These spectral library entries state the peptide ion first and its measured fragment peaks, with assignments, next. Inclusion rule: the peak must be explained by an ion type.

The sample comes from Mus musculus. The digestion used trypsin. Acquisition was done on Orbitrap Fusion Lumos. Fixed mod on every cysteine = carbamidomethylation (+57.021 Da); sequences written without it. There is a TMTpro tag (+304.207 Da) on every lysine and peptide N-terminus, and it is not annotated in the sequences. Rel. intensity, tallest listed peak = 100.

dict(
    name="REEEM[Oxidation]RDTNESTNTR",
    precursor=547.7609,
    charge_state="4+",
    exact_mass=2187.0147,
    mzs=[158.0920,175.1185,305.2139,390.2090,491.2563,578.2883,691.4044,707.3311,719.3995,922.4170,1202.6071,1276.5850,1405.6279,1534.6703,1663.7108,1995.8929],
    intensities=[28,100,24,23,34,67,26,30,22,56,20,56,27,26,30,73],
    annotation=["y1-NH3","y1","whole tag","y3","y4","y5","a3","y6","b3","y8","b7-CH4SO","y11-CH4SO","y12-CH4SO","y13-CH4SO","y14-CH4SO","b14-H2O"]
)
Confidence: 99%

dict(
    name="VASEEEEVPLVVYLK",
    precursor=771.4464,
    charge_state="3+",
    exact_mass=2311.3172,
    mzs=[136.0754,183.1489,211.1438,241.0815,259.0922,305.2142,310.2123,376.2875,404.2823,409.2807,451.3194,475.3194,544.3444,562.3514,564.4034,673.3832,691.3937,727.4664,820.4357,826.5344,921.4827,925.6020,931.4684,949.4780,1050.5248,1060.5100,1078.5199,1135.7380,1149.5929,1159.5773,1177.5876],
    intensities=[7,22,38,10,17,10,29,4,20,8,63,18,7,14,40,8,37,45,51,31,4,9,5,47,10,6,100,13,6,4,49],
    annotation=["immonium Y","internal-PL-CO","internal-PL","internal-EE-H2O","internal-EE","whole tag","internal-VPL","a1","b1","internal-VPLV","y1","b2","b3-H2O","b3","y2","b4-H2O","b4","y3","b5","y4","a6","y5","b6-H2O","b6","a7","b7-H2O","b7","y7","a8","b8-H2O","b8"]
)
Confidence: 99%